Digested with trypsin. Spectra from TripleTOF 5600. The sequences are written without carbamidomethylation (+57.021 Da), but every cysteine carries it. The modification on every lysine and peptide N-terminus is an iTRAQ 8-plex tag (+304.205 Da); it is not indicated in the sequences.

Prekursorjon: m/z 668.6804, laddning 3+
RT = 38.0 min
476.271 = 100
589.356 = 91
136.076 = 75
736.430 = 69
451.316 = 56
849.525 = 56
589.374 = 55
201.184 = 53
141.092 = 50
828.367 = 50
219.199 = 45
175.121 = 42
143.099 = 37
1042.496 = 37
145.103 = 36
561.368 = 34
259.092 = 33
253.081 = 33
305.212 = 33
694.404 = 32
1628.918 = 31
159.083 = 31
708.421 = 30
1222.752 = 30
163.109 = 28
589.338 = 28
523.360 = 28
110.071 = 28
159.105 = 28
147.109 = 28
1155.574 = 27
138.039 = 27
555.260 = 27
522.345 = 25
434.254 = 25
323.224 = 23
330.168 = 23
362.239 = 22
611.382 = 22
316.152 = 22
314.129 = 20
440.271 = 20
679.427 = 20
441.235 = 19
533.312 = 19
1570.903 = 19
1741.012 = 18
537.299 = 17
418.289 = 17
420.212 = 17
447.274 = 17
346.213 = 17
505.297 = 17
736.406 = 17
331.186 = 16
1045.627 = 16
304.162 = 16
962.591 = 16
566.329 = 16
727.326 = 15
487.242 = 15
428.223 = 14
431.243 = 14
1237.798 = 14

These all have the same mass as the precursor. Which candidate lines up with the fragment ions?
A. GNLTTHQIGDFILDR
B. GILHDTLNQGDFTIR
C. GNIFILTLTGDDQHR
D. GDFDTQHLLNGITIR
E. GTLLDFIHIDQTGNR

Option C, GNIFILTLTGDDQHR. Count of matched b and y ions: 4 for A, 2 for B, 12 for C, 2 for D and 2 for E.

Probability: 99%
Peak labels:
b2: 476.271
b3: 589.356
b4: 736.430
b5: 849.525
y7: 828.367
y1: 175.121
y9: 1042.496
a3: 561.368
cleaved tag: 305.212
H immonium: 110.071
y10: 1155.574
y4: 555.260
b1: 362.239
b7-18: 1045.627
b6: 962.591
y6: 727.326